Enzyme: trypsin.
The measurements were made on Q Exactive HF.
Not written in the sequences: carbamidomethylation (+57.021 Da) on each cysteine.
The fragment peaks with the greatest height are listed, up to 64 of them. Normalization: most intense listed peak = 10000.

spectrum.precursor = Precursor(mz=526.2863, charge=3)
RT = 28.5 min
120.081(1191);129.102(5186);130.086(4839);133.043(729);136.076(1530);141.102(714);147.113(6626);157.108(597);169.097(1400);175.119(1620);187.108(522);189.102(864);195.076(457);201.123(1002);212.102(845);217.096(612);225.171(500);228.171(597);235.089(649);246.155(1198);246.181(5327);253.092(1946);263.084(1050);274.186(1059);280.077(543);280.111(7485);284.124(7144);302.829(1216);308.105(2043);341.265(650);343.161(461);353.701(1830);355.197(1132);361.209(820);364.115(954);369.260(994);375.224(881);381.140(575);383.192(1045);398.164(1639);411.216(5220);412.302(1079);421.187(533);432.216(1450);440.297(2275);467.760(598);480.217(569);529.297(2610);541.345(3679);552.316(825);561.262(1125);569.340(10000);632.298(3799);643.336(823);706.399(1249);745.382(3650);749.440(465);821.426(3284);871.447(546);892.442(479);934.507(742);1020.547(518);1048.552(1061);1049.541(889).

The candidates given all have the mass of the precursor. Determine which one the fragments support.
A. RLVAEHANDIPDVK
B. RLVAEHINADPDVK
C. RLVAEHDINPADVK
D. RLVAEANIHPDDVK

Select C (RLVAEHDINPADVK). Matched b and y ions stand at 9 for A, 9 for B, 16 for C and 6 for D.

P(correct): 0.99
What each peak is: y1-H2O (129.102), y1-NH3 (130.086), internal PA-CO (141.102), y1 (147.113), internal PA (169.097), internal NP (212.102), y2-H2O (228.171), y2 (246.181), internal HD (253.092), internal PAD (284.124), a3 (341.265), internal DIN (343.161), b6++ (353.701), y3 (361.209), b3 (369.260), internal PADV (383.192), internal NPAD (398.164), b7++ (411.216), a4 (412.302), b4 (440.297), b8++ (467.760), internal HDIN (480.217), y5 (529.297), a5 (541.345), b5-NH3 (552.316), b5 (569.340), y6 (643.336), b6 (706.399), b7 (821.426), y8 (871.447), b8 (934.507), b9 (1048.552)